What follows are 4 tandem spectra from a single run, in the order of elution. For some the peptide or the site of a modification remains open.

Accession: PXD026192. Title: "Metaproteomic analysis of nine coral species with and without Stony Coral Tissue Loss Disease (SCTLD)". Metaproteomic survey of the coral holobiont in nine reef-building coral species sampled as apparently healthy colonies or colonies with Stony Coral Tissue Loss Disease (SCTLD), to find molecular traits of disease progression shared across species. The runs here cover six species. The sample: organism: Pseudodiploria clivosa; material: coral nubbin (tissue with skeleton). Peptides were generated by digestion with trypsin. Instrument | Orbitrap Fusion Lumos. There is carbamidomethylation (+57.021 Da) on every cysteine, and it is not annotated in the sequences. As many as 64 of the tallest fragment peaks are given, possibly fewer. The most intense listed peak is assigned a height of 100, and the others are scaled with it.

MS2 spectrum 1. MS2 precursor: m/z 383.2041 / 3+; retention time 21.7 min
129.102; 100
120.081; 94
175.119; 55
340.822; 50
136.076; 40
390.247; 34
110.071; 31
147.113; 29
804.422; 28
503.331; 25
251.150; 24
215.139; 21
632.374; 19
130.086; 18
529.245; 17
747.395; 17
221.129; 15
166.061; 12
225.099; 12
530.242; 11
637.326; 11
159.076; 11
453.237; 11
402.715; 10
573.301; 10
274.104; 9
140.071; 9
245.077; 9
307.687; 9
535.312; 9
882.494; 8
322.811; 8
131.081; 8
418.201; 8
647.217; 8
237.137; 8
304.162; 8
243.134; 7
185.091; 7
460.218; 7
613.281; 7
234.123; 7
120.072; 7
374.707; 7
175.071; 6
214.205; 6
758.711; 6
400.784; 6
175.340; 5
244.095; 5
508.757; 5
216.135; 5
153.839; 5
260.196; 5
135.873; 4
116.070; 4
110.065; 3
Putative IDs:
#1 IETGDELSKR [98%]
Interpreted peaks: y1 = 175.119, y3 = 390.247, y4 = 503.331, y5 = 632.374, y6 = 747.395, y7 = 804.422, y7++ = 402.715, y8++ = 453.237, b2 = 243.134, y5-H2O++ = 307.687, y9-H2O++ = 508.757, a2 = 215.139, internal TGD = 274.104

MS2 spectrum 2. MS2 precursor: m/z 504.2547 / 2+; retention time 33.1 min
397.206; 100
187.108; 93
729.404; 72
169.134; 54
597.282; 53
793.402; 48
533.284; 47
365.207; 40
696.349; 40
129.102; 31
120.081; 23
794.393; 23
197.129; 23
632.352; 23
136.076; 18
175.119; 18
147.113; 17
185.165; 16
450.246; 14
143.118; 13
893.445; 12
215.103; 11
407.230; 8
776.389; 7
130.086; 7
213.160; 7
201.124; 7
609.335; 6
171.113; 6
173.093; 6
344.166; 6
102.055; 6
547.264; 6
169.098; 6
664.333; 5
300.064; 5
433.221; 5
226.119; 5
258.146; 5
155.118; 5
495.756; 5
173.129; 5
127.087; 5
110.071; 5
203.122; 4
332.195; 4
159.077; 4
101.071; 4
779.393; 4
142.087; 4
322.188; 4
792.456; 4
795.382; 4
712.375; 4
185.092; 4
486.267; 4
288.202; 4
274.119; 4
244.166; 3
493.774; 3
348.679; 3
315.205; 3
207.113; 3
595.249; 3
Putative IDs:
#1 DVPVM[Oxidation]QFR [95%]
Interpreted peaks: y1 = 175.119, y2 = 322.188, y3 = 450.246, y4 = 597.282, y5 = 696.349, y5++ = 348.679, y6 = 793.402, y6++ = 397.206, b2 = 215.103, y3-NH3 = 433.221, y4-CH4SO = 533.284, y5-CH4SO = 632.352, y6-CH4SO = 729.404, y6-CH4SO++ = 365.207, a2 = 187.108, internal VP-CO = 169.134, internal VP = 197.129, internal PVM[Oxidation] = 344.166, immonium Q = 101.071, immonium F = 120.081

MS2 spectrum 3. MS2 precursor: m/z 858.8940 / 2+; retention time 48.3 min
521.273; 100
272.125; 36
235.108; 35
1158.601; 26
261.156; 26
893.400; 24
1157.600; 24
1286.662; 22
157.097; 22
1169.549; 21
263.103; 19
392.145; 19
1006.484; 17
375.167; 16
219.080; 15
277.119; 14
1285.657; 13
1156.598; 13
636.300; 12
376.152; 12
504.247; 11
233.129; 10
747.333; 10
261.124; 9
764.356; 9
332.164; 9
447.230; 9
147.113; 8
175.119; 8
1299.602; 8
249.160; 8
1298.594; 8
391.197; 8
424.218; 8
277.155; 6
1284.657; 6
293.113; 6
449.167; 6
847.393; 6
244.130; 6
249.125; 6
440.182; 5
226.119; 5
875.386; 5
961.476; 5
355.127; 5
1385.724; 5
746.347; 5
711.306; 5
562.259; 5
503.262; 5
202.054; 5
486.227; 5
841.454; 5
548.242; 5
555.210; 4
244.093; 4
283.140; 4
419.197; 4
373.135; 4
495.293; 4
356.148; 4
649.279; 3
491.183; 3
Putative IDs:
#1 GIDFDYIEQDPYNK [99%]
Interpreted peaks: y1 = 147.113, y2 = 261.156, y3 = 424.218, y4 = 521.273, y5 = 636.300, y6 = 764.356, y7 = 893.400, y8 = 1006.484, y9 = 1169.549, b6 = 711.306, y2-NH3 = 244.130, y4-H2O = 503.262, y4-NH3 = 504.247, y6-H2O = 746.347, y6-NH3 = 747.333, y7-H2O = 875.386, internal EQD-H2O = 355.127, internal EQD = 373.135, internal PYN = 375.167, internal DPY = 376.152

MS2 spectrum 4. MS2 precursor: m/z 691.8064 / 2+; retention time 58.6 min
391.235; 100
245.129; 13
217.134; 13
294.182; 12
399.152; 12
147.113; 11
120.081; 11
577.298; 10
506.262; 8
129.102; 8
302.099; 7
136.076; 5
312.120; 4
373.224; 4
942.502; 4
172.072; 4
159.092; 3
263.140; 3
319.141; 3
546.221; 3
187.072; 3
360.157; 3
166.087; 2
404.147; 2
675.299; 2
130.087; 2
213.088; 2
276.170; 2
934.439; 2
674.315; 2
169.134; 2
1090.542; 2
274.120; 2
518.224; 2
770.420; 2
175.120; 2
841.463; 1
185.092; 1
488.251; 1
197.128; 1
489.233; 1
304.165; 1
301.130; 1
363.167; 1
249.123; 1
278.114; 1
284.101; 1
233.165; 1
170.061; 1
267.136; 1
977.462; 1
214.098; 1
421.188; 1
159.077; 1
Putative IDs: no confident match